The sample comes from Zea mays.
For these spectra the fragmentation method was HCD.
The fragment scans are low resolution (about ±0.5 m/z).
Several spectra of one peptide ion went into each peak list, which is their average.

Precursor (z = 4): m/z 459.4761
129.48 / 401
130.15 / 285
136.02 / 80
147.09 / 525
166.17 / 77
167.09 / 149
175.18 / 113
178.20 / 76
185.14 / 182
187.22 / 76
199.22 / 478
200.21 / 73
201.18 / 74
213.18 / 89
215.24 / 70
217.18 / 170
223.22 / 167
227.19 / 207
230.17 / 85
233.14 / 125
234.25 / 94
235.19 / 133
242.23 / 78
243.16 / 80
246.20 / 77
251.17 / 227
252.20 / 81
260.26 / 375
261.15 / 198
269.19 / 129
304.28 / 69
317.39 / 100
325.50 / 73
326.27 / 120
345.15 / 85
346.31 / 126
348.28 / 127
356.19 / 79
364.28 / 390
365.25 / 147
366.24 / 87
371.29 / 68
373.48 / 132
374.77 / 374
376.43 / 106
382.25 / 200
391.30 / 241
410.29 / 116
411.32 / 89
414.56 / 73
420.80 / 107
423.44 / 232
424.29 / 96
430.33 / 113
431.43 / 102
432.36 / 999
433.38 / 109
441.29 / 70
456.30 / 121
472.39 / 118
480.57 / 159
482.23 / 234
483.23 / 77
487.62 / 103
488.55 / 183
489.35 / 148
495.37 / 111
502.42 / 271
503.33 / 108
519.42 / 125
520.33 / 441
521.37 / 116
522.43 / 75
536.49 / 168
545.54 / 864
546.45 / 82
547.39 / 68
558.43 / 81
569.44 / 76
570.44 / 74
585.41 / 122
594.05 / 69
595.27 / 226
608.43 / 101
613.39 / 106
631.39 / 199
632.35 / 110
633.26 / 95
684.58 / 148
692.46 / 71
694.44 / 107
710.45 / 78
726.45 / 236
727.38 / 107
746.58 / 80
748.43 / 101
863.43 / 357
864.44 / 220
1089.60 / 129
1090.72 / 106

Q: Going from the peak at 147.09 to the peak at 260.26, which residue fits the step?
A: Spacing 113.17 -> leucine or isoleucine (L/I), residue mass 113.08.

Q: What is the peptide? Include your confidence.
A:
1) LIHMLHNDDPEEMLK (prob. 0.99)

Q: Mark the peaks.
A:
ion	m/z
y1	147.09
y2	260.26
y3	391.30
y4	520.33
b2	227.19
b3	364.28
b4	495.37
b5	608.43
b6^2	373.48
b7^2	430.33
b9	1089.60
b9^2	545.54
b10^2	594.05
y1-NH3	130.15
y2-H2O	242.23
y2-NH3	243.16
y5-H2O	631.39
b3-H2O	346.31
a2	199.22
y4 isotope	521.37
b9 isotope	1090.72

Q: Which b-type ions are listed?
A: b2, b3, b4, b5, b6, b7, b9 and b10.